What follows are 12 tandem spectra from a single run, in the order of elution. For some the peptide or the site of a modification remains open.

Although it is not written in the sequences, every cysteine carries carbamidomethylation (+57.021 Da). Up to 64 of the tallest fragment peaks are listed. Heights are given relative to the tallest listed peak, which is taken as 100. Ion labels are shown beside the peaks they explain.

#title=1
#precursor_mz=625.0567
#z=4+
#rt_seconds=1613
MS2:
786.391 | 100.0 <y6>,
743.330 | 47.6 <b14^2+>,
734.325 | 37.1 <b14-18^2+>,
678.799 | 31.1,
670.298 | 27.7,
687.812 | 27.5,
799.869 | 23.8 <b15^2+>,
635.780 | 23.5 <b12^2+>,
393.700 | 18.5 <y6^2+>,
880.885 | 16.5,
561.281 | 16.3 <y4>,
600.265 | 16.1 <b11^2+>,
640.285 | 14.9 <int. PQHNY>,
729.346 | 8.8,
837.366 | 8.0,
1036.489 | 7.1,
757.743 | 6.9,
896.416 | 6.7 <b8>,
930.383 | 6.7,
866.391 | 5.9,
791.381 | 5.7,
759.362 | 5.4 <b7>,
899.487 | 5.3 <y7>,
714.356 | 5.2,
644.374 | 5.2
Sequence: KTDDVEAHTSDASQLIPQHNYK
Match probability: 90%
Other possibilities: none
Mods: none

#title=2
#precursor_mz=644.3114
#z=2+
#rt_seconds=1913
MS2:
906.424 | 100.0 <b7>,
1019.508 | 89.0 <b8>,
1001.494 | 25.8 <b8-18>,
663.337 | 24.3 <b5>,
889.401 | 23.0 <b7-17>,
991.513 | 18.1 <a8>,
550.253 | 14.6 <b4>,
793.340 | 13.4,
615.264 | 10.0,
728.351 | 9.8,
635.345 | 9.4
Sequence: YKEEIDQLYS
Match probability: 90%
Other possibilities: none
Mods: none

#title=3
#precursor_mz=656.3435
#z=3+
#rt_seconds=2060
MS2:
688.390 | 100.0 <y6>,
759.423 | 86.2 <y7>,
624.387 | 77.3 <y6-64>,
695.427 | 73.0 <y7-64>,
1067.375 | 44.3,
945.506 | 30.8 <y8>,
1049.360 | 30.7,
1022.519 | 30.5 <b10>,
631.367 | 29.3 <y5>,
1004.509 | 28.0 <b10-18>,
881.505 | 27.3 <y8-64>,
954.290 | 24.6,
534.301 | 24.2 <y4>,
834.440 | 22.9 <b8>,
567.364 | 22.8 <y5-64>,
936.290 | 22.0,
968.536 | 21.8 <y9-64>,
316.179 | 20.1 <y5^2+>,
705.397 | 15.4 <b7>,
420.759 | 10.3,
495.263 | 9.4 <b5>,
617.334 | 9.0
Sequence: GDKPPPLETSWAGPM[+15.9949]VLR
Match probability: 90%
Other possibilities: none
Mods: oxidation on M15

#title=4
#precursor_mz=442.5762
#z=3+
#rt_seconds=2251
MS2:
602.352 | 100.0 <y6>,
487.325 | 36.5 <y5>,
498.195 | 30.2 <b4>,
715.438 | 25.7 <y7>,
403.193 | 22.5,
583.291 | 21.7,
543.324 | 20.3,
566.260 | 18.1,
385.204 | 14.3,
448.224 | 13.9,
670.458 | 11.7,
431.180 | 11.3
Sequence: YYNGLIDGLVAK
Match probability: 90%
Other possibilities: none
Mods: none

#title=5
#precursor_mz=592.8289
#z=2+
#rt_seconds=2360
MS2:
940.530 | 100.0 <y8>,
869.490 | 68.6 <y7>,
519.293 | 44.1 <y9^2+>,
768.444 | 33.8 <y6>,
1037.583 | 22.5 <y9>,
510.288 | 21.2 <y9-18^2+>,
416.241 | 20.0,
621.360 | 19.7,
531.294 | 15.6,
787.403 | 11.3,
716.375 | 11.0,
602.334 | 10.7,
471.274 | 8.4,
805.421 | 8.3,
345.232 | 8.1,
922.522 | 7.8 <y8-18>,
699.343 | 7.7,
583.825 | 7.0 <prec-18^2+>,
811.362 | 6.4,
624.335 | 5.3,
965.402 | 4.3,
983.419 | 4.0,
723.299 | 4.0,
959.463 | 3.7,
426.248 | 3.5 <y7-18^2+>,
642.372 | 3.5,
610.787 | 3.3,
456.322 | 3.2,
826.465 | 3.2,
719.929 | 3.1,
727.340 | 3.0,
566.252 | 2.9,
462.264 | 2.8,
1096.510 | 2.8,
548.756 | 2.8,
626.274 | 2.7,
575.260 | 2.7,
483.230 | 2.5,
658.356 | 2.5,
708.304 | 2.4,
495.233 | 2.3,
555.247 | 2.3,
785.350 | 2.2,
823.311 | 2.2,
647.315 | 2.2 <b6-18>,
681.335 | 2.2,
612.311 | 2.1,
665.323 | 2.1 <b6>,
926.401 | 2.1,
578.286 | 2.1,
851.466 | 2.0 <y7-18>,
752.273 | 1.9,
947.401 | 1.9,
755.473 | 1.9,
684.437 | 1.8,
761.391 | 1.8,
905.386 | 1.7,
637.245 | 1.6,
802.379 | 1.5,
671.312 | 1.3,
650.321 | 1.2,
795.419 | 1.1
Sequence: FPATFTFVVR
Match probability: 99%
Other possibilities: none
Mods: none

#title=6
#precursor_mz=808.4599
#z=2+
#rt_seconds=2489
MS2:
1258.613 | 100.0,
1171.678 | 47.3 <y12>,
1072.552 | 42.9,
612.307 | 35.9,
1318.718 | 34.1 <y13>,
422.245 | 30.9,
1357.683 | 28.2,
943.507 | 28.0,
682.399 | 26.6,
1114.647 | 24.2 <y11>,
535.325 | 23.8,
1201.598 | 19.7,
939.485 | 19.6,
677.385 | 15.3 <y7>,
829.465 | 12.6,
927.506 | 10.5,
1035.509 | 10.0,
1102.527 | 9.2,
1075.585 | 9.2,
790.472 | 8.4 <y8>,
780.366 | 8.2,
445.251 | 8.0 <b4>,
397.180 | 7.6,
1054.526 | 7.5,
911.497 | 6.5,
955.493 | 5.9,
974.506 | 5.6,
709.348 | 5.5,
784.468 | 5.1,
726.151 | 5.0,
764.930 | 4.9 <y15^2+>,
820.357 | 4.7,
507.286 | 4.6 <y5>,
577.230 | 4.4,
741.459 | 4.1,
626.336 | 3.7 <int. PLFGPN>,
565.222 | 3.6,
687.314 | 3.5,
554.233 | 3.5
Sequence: SPLFGPNLLGITTGTK
Match probability: 90%
Other possibilities: none
Mods: none

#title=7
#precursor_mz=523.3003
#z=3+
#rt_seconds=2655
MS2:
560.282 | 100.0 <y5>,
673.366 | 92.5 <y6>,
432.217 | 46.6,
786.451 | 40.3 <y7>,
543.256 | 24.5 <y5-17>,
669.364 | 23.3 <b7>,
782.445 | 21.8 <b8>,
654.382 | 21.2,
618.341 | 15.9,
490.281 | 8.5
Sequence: GAIQVAELLLQEGAR
Match probability: 90%
Other possibilities: none
Mods: none

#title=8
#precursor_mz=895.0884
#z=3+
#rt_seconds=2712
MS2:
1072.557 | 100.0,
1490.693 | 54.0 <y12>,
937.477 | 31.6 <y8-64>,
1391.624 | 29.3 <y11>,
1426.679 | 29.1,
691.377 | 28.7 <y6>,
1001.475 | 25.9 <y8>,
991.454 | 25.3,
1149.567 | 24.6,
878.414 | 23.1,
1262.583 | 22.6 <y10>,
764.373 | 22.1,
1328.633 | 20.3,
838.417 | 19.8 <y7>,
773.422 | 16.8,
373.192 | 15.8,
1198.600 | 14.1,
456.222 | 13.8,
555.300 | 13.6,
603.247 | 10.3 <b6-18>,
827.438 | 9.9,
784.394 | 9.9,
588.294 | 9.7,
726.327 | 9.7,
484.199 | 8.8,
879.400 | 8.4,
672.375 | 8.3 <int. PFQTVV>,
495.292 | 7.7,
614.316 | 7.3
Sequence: EAMSTTPFQTVVENFYM[+15.9949]TNSITR
Match probability: 90%
Other possibilities: none
Mods: oxidation on M17

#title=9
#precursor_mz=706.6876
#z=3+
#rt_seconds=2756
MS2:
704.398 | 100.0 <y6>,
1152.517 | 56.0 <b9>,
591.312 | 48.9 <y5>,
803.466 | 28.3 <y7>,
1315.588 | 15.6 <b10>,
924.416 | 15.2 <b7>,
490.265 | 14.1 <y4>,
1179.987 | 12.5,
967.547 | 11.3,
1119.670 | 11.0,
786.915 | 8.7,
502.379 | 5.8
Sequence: KENFFEEIDYVITDTVR
Match probability: 90%
Other possibilities: none
Mods: none

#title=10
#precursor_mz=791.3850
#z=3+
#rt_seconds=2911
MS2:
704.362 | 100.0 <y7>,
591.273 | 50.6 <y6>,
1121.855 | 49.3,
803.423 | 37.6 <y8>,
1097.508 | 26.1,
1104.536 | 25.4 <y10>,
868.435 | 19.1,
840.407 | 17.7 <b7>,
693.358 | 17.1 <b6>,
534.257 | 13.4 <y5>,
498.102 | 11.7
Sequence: FFVDIAM[+15.9949]PSMLDWVLGGNSEK
Match probability: 55%
Other possibilities: FFVDIAMPSM[+15.9949]LDWVLGGNSEK 35%

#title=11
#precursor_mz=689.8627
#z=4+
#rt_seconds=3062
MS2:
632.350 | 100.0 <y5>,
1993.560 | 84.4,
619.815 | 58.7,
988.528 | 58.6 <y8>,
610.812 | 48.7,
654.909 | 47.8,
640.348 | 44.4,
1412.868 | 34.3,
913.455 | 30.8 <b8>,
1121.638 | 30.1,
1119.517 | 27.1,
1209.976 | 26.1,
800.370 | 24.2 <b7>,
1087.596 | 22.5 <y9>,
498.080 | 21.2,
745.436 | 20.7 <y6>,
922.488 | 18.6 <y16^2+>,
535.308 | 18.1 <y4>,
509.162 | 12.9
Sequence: LVEDEVDIPTLAM[+15.9949]QVVQDLPNVFR
Match probability: 90%
Other possibilities: none
Mods: oxidation on M13

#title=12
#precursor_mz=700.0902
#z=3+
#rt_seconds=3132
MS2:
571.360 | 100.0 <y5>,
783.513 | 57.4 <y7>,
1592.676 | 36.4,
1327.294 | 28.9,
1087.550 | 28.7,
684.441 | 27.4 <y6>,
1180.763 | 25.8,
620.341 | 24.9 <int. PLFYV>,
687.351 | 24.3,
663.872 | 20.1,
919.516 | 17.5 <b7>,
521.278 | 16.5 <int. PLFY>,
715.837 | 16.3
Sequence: WLPLFYVPSLVVLPLSVR
Match probability: 60%
Other possibilities: none

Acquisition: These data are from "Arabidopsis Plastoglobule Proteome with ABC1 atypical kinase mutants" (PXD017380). This one is from Arabidopsis thaliana. The sample: strain: Col-0; time: 2.5 weeks growth; medium: soil, 16 hour photoperiod. Protease used: trypsin. Instrument of acquisition: Q Exactive.